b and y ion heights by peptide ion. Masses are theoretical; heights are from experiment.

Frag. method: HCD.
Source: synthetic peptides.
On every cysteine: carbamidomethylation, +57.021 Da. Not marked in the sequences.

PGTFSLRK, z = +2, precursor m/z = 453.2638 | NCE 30
```text
808.468 <100> (y7)
751.446 <39> (y6)
155.081 <38> (b2)
650.398 <37> (y5)
503.330 <33> (y4)
256.129 <20> (b3)
380.211 <14> (b7 2+)
404.737 <10> (y7 2+)
376.227 <7> (y6 2+)
416.298 <7> (y3)
147.113 <6> (y1)
325.703 <4> (y5 2+)
303.214 <3> (y2)
759.415 <2> (b7)
```

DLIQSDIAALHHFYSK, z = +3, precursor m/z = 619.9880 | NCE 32
```text
229.118 <100> (b2)
694.852 <59> (y12 2+)
818.394 <35> (y6)
681.336 <33> (y5)
758.881 <33> (y13 2+)
1073.553 <29> (y9)
1002.516 <26> (y8)
234.145 <25> (y2)
815.423 <20> (y14 2+)
931.478 <20> (y7)
397.208 <19> (y3)
537.280 <19> (y9 2+)
544.277 <19> (y4)
593.822 <18> (y10 2+)
342.202 <12> (b3)
1388.696 <11> (y12)
651.336 <10> (y11 2+)
147.113 <8> (y1)
501.761 <8> (y8 2+)
1186.637 <7> (y10)
1301.664 <6> (y11)
409.701 <4> (y6 2+)
466.243 <3> (y7 2+)
557.293 <2> (b5)
```

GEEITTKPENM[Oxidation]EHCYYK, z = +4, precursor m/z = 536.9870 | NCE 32
```text
693.776 <100> (y10 2+)
187.071 <93> (b2)
572.917 <48> (y13 3+)
858.871 <32> (y13 2+)
316.114 <22> (b3)
147.113 <20> (y1)
757.824 <20> (y11 2+)
310.176 <15> (y2)
610.611 <14> (y14 3+)
808.348 <14> (y12 2+)
633.270 <13> (y4)
770.329 <12> (y5)
505.552 <9> (y11 3+)
1386.545 <8> (y10)
473.239 <7> (y3)
385.668 <6> (y5 2+)
580.729 <6> (y8 2+)
899.372 <5> (y6)
462.853 <4> (y10 3+)
523.707 <4> (y7 2+)
645.250 <4> (y9 2+)
653.626 <4> (y15 3+)
1160.450 <4> (y8)
504.893 <3> (b13 3+)
539.234 <3> (y12 3+)
558.236 <3> (b14 3+)
450.189 <2> (y6 2+)
```